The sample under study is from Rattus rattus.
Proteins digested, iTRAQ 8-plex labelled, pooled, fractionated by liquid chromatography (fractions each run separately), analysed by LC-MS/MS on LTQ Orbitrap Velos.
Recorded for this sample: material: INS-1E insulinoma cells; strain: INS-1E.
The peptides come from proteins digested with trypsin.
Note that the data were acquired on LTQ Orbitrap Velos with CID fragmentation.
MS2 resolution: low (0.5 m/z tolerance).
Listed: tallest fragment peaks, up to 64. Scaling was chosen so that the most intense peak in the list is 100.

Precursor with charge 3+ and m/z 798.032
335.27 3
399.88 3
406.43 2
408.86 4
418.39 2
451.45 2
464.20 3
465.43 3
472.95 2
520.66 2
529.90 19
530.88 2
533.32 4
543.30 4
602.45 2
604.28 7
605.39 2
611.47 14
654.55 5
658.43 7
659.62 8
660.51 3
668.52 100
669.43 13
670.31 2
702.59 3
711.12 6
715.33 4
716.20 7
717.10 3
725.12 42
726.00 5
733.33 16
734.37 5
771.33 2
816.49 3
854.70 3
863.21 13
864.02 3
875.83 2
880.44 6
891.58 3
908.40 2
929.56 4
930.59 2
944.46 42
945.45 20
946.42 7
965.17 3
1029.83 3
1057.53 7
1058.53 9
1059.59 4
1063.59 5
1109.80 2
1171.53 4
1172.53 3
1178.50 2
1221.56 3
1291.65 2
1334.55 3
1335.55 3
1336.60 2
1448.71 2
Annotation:
| m/z | ion |
|---|---|
| 335.27 | y2 |
| 464.20 | y3 |
| 944.46 | y7 |
| 1057.53 | y8 |
| 1171.53 | y9 |
| 1334.55 | y10 |
| 406.43 | b1 |
| 543.30 | b2 |
| 658.43 | b3 |
| 816.49 | b5 |
| 408.86 | b5(2+) |
| 929.56 | b6 |
| 465.43 | b6(2+) |
| 1058.53 | b7 |
| 1221.56 | b8 |
| 611.47 | b8(2+) |
| 1448.71 | b10 |
| 725.12 | b10(2+) |
| 863.21 | b12(2+) |
| 891.58 | b13(2+) |
| 965.17 | b14(2+) |
| 1109.80 | b16(2+) |
| 659.62 | b9-18(2+) or y10-17(2+) |
| 930.59 | b6 M+1 |
| 945.45 | y7 M+1 |
| 1059.59 | b7 M+1 |
| 1172.53 | y9 M+1 |
Best hit: (+304.21)-THN(+0.98)SALEYNIFEGM(+15.99)EC(+57.02)R - confident, 98%
Mods: an iTRAQ 8-plex tag on the N-terminus, deamidation on N3, oxidation on M14 and carbamidomethylation on C16 | Elemental formula: C94[13C]7H154N27[15N]O35S2 | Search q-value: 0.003 | Neutral mass: 2391.074 Da | Residues the ladder does not order: S4-A5, F11-E12